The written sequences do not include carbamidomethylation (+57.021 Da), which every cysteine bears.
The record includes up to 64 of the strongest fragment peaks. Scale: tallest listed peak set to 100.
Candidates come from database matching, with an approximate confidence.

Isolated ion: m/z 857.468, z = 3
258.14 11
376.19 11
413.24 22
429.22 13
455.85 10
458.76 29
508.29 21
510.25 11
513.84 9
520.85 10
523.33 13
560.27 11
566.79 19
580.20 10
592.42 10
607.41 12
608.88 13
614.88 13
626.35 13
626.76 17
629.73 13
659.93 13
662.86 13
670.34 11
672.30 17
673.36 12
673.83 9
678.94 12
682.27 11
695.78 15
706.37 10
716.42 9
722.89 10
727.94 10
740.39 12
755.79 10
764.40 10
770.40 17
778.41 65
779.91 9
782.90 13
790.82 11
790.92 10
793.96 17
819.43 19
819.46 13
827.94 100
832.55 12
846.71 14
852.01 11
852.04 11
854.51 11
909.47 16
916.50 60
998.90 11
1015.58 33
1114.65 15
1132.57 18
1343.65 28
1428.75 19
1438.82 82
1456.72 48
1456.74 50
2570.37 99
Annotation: 376.19 is int. FDI; 429.22 is b8++; 458.76 is y8++; 508.29 is y9++; 560.27 is int. PSFDI; 566.79 is b10++; 778.41 is b14++; 819.43 is b15-NH3++; 819.46 is y7; 827.94 is b15++; 916.50 is y8; 1015.58 is y9; 1114.65 is y10; 1132.57 is b10; 1343.65 is b12; 1438.82 is y13; 1456.74 is b13; 2570.37 is precursor
Top candidate: KLTDDIGNQFPNIVVPSFDILPK, 90%
Mods: none
Elemental formula: C119H188N28O35
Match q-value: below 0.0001
Protein match: Uncharacterized protein YML020W (YML020W, Q03722)
Protein positions: 185-207
Taxon: Saccharomyces cerevisiae
Precursor neutral mass: 2569.382 Da

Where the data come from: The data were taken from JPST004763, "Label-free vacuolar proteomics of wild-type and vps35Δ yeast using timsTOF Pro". The sample was sourced from Saccharomyces cerevisiae. Sample details: strain: BY4741; material: isolated vacuoles; genotype: vps35 deletion; time: stationary phase. The proteins had been digested by trypsin. Instrument: timsTOF Pro.